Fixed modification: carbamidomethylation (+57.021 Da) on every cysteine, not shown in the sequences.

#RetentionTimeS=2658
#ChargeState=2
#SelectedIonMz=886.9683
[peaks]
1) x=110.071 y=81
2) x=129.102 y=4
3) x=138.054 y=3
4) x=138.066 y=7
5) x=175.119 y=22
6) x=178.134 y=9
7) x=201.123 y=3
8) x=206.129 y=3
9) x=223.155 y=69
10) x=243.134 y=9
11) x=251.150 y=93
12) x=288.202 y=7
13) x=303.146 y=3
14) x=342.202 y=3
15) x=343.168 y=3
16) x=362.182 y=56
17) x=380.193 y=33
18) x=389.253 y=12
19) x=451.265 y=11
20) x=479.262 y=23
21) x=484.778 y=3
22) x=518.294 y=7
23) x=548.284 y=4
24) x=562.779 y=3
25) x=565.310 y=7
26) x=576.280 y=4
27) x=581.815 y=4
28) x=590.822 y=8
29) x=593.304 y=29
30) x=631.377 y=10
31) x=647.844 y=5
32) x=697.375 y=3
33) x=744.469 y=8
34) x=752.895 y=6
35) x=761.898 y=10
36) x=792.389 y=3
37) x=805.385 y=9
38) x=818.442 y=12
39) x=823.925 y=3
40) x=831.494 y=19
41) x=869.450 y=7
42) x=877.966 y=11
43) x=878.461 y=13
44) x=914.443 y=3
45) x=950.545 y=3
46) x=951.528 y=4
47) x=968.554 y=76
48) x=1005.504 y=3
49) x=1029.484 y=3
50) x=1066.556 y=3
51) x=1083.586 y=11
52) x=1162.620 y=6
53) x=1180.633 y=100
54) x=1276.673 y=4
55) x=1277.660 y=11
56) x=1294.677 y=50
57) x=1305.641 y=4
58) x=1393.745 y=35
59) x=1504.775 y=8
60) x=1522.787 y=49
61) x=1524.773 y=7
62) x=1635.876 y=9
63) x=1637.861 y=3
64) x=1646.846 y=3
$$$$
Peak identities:
175.119	y1
288.202	y2
389.253	y3
518.294	y4
631.377	y5
744.469	y6
831.494	y7
968.554	y8
484.778	y8^2
1083.586	y9
1180.633	y10
590.822	y10^2
1294.677	y11
647.844	y11^2
1393.745	y12
697.375	y12^2
1522.787	y13
761.898	y13^2
1635.876	y14
818.442	y14^2
251.150	b2
380.193	b3
479.262	b4
593.304	b5
805.385	b7
1029.484	b9
950.545	y8-H2O
951.528	y8-NH3
1066.556	y9-NH3
1162.620	y10-H2O
581.815	y10-H2O^2
1276.673	y11-H2O
1277.660	y11-NH3
1504.775	y13-H2O
752.895	y13-H2O^2
362.182	b3-H2O
576.280	b5-NH3
562.779	b10-H2O^2
223.155	a2
451.265	a4
565.310	a5
877.966	precursor-H2O^2
878.461	precursor-NH3^2
201.123	SI internal
243.134	LE internal
342.202	LEV internal
110.071	immonium H
Matches: {"HLEVNPDHSIIETLR": "99%"}
Calculated mass: 1771.9217 Da | Bonds covered: 14 of 14 | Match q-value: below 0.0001 | Order not shown by the fragments: none

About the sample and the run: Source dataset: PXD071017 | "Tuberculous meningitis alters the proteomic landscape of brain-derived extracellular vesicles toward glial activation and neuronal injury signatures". The sample under study is from Oryctolagus cuniculus. Digestion was done with trypsin. Which instrument? Orbitrap Exploris 240.